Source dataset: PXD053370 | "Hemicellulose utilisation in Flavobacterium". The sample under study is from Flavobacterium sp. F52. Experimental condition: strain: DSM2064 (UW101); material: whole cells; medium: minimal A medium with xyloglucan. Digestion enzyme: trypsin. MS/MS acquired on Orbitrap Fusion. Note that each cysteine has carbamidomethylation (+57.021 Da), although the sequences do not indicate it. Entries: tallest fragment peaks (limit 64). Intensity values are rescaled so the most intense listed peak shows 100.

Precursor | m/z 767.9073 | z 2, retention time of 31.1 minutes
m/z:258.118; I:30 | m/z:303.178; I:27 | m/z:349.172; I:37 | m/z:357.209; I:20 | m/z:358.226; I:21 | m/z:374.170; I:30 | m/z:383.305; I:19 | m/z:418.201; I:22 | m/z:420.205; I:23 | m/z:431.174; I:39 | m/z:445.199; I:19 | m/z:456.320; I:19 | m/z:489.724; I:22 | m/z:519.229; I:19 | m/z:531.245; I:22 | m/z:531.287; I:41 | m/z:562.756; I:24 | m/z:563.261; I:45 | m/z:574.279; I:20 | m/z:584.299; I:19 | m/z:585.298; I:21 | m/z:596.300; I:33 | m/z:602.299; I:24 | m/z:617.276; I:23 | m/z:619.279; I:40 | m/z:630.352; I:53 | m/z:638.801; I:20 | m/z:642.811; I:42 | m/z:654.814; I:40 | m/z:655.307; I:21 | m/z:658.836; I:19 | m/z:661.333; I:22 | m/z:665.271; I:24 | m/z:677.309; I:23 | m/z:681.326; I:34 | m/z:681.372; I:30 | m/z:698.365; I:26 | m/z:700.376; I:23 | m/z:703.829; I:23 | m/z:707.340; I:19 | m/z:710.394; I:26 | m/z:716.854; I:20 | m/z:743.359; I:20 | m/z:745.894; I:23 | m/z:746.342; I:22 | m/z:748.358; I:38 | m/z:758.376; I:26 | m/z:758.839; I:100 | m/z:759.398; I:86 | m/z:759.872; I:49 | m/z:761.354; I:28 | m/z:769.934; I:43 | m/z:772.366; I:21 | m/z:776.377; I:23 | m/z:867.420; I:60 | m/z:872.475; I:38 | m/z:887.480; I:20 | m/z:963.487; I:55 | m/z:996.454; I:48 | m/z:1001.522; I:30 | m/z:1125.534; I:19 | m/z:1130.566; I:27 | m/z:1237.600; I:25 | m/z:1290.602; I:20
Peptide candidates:
- IIALQEGNYIADSK: 0.99
PTMs: none | Explained intensity: 20% | Bonds covered: 7 of 13 | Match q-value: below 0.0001 | Neutral mass: 1533.800 Da | Order not shown by the fragments: G7-I10, D12-K14
Peak identities: y3 (349.172), y4 (420.205), y9-H2O(2+) (489.724), y10(2+) (562.756), y12(2+) (654.814), p-NH3(2+) (759.398), y8 (867.420), y9 (996.454), y11 (1237.600), y12-H2O (1290.602)